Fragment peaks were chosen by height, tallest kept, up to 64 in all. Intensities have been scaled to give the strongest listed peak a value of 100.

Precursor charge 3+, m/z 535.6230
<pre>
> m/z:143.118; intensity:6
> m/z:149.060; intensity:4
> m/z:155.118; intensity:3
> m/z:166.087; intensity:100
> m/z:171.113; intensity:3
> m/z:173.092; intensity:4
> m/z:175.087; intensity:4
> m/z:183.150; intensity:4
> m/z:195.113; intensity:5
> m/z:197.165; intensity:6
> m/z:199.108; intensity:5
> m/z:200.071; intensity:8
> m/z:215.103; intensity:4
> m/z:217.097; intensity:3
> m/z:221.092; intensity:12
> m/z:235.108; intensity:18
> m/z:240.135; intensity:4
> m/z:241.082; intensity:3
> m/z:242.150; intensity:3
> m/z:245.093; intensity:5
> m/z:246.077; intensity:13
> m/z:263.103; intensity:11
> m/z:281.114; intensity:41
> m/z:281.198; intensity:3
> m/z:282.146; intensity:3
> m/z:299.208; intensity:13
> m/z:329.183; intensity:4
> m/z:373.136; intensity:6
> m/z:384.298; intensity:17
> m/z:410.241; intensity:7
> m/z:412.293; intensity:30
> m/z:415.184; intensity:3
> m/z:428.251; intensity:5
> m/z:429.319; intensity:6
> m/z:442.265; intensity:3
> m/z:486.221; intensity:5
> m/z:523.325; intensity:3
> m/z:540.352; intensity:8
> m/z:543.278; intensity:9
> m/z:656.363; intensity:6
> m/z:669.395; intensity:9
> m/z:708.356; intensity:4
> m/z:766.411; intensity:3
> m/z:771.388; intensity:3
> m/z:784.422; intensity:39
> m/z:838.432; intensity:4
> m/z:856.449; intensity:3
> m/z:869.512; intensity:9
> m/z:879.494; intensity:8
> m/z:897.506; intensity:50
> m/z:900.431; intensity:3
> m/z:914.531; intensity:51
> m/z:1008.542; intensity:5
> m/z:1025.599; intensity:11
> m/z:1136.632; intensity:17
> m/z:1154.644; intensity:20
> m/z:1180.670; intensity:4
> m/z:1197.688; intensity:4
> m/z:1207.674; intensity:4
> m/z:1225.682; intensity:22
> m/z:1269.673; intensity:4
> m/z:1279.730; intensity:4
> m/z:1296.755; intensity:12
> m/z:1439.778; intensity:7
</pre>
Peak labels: 166.087 is y1 +F | 281.114 is y2 +D | 708.356 is y6 | 299.208 is b3 +KGL | 412.293 is b4 +I | 540.352 is b5 +Q | 669.395 is b6 +E | 784.422 is b7 +D | 897.506 is b8 +L | 1025.599 is b9 +K | 1154.644 is b10 +E | 1225.682 is b11 +A | 1439.778 is b13 +VD | 263.103 is y2-H2O | 281.198 is b3-H2O | 523.325 is b5-NH3 | 766.411 is b7-H2O | 879.494 is b8-H2O | 1136.632 is b10-H2O | 1207.674 is b11-H2O | 384.298 is a4 | 869.512 is a8 | 1197.688 is a11 | 143.118 is internal GL-CO | 171.113 is internal GL | 215.103 is internal VD | 242.150 is internal IQ | 329.183 is internal KEA | 373.136 is internal QED | 415.184 is internal EAVD | 428.251 is internal KEAV | 442.265 is internal LKEA | 486.221 is internal IQED
ID: KGLIQEDLKEAVDF 99%
PTMs: none; Chemical formula: C72H117N17O24; Calculated monoisotopic mass: 1603.8457 Da; Precursor error: +0.9 ppm; Matched intensity: 68%; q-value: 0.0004; Protein match: ATP synthase F(0) complex subunit B1, mitochondrial (asb-1, Q20053); Protein positions: 187-200; Protein's organism: Caenorhabditis elegans; Order taken from the database: K1-L3

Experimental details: Sample organism: Caenorhabditis elegans. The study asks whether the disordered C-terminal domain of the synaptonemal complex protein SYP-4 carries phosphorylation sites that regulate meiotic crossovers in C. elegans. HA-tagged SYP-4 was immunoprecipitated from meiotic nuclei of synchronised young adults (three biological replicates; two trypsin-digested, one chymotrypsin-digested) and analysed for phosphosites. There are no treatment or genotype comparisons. Recorded for this sample: strain: syp-4::ha(ie29); gfp::cosa-1(meIs8); genotype: HA-tagged SYP-4, GFP-tagged COSA-1; material: meiotic nuclei from germline; time: young adult (48 hours after L1); medium: peptone-enriched nematode growth medium with E. coli OP50; treatment: bait: anti-HA antibody (SYP-4::HA); extract: anti-HA immunoprecipitation, in-gel digestion. Protease used: chymotrypsin.